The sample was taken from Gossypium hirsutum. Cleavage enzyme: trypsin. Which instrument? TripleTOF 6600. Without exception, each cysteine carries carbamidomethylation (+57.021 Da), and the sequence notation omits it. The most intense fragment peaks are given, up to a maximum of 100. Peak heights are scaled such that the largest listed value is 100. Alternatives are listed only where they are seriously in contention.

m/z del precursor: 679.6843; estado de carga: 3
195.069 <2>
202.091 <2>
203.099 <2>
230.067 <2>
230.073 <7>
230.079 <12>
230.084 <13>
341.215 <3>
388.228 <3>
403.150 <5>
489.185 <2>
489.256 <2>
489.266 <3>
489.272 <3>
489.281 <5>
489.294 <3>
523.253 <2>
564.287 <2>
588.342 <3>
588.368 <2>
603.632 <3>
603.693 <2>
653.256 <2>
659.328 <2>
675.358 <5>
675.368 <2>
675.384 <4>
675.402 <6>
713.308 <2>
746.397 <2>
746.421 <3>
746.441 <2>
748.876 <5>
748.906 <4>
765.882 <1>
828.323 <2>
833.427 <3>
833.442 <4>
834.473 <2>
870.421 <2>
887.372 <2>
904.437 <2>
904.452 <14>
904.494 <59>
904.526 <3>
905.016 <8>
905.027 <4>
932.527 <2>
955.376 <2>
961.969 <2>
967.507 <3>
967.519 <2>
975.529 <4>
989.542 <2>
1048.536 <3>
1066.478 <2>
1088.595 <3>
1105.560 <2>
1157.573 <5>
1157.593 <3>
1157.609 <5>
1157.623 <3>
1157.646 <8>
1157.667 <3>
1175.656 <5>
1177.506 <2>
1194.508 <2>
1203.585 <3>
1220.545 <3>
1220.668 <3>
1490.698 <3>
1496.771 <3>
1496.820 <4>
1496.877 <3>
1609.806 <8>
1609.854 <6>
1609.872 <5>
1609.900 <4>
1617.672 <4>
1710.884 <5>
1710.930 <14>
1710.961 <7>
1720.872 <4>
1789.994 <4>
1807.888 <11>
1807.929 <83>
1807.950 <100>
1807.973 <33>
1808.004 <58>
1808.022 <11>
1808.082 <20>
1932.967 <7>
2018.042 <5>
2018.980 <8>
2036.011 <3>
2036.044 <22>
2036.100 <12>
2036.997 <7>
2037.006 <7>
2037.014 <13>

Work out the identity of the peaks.
y4: 388.23
y5: 489.28
y6: 588.34
y7: 675.38
y8: 746.42
y9: 833.44
y10: 932.53
y11: 989.54
y13: 1157.62
y16: 1496.77
y16(2+): 748.91
y17: 1609.87
y18: 1710.93
y19: 1807.97
y19(2+): 904.49
b2: 230.08
b18: 1720.87
y19-H2O: 1789.99
b5-H2O: 523.25
b16-H2O(2+): 765.88

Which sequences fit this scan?
NDPTLTTHPAGVSASVTAAAR - 0.99

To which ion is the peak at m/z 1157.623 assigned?
The peak at m/z 1157.623 is y13: the last 13 residues (PAGVSASVTAAAR), charge 1+.

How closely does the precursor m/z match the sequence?
The theoretical value, m/z 679.6835, yields a relative error of +1.2 ppm.